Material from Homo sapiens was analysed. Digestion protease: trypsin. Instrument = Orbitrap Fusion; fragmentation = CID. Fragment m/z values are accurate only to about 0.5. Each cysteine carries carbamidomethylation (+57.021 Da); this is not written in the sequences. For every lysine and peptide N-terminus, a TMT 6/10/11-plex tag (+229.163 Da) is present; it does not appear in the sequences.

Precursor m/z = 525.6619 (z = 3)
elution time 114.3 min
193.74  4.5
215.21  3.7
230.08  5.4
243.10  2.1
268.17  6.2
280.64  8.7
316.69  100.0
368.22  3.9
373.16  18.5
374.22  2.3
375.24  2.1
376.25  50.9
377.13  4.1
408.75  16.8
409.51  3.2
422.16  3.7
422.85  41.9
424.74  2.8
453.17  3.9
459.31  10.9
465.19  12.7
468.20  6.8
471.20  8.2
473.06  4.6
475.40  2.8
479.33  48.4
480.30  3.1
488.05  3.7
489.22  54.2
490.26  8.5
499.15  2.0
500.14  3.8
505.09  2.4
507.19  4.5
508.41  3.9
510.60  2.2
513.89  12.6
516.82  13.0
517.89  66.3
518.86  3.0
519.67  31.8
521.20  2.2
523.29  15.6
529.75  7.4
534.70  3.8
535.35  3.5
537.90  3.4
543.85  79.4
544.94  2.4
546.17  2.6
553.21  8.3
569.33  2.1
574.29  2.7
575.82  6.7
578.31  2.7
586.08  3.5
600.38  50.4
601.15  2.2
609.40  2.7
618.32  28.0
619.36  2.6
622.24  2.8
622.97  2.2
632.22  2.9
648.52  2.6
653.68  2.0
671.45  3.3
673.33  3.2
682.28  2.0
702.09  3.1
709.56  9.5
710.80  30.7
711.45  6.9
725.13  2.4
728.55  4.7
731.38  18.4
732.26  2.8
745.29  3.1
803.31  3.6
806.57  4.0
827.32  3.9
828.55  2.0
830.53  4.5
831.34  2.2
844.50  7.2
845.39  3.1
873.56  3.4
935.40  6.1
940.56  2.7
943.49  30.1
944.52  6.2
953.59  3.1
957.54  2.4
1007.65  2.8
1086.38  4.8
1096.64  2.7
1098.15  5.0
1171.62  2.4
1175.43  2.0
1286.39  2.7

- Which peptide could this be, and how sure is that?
  RMDLVLELK - 0.99

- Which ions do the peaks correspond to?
  316.69 [b3(2+)], 543.85 [b7(2+)], 489.22 [y2], 376.25 [y1], 600.38 [b8(2+)], 479.33 [b6(2+)], 422.85 [b5(2+)], 519.67 [precursor-18(3+)], 943.49 [y6], 618.32 [y3], 373.16 [b4(2+)], 731.38 [y4], 490.26 [y2 isotope], 471.20 [y2-18], 529.75 [y7(2+)], 844.50 [b5], 944.52 [y6 isotope], 830.53 [y5], 377.13 [y1 isotope], 500.14 [b2-17], 745.29 [b4], 845.39 [b5 isotope], 632.22 [b3], 732.26 [y4 isotope], 619.36 [y3 isotope], 957.54 [b6], 831.34 [y5 isotope], 499.15 [b2-18]

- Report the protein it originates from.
  Inositol 1,4,5-trisphosphate-gated calcium channel ITPR1 (ITPR1, Q14643), residues 2089 to 2097.

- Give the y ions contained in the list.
  y1, y2, y3, y4, y5, y6 and y7.

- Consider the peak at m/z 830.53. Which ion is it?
  Peak at m/z 830.53, assigned y5: the last 5 residues (VLELK), charge 1+.

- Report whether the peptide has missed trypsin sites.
  missed=1; after R1.